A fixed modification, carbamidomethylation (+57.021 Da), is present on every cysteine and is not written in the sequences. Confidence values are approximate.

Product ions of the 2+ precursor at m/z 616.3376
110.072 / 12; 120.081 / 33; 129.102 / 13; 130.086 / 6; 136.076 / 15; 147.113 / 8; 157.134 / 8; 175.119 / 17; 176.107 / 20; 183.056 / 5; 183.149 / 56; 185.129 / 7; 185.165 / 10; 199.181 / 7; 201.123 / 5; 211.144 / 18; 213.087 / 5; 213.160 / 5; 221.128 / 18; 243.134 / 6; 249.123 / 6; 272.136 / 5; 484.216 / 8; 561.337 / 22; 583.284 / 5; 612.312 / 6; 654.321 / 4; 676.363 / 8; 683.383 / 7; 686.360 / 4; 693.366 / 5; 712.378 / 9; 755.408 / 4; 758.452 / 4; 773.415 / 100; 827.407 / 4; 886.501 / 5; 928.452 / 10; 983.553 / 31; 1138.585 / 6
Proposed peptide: FTPLPDSVLSR
Conf.: 99%
Error: -0.2 ppm
Share of listed intensity explained: 65%
Cleavages seen: 6 of 10
Order not shown by the fragments: F1-T2, S7-S10
Ion assignments: 120.081 -> immonium F, 175.119 -> y1, 183.149 -> int PL-CO, 185.165 -> int VL-CO, 201.123 -> int LS, 211.144 -> int PL, 213.087 -> int PD, 213.160 -> int VL, 221.128 -> a2, 249.123 -> b2, 561.337 -> y5, 676.363 -> y6, 755.408 -> y7-H2O, 773.415 -> y7, 886.501 -> y8, 983.553 -> y9

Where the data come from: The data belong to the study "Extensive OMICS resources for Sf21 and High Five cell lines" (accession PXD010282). Species listed for the study: Spodoptera frugiperda and Trichoplusia ni. Recorded for this sample: strain: Sf21; material: cells; extract: tryptic peptides, high pH reversed-phase prefractionated; method: MaxQuant Andromeda peak list, HCD FTMS. Digestion was done with trypsin. Processing: isotope clusters collapsed and converted to charge 1; other peaks left as measured.